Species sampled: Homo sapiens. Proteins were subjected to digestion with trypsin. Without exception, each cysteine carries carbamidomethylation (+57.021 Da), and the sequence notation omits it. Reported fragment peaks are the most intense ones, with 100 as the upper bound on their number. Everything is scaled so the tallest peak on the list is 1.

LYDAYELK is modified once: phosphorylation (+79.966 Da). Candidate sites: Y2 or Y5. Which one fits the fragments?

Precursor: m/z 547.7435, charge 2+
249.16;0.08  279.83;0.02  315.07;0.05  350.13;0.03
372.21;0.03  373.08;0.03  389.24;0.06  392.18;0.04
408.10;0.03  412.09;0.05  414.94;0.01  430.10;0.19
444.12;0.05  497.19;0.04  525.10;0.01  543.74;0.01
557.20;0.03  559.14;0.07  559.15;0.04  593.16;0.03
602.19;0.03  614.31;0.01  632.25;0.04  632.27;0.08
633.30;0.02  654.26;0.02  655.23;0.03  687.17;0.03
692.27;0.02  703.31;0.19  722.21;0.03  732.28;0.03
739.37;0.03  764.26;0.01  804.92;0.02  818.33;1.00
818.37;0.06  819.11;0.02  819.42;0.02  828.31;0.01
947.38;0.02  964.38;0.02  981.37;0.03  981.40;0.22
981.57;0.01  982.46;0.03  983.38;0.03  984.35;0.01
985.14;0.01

Y5 accounts for y(4) at 632.27, y(5) at 703.31 and y(6) at 818.33, which Y2 cannot do. The modified residue is Y5: LYDAY[Phospho]ELK.

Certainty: confident, 99%
Peak labels: 249.16 a(2); 315.07 int AY[Phospho]; 350.13 int YDA; 372.21 y(3)-NH3; 389.24 y(3); 392.18 b(3); 430.10 int DAY[Phospho]; 559.14 int DAY[Phospho]E; 593.16 int YDAY[Phospho]; 632.27 y(4); 703.31 y(5); 818.33 y(6); 981.40 y(7)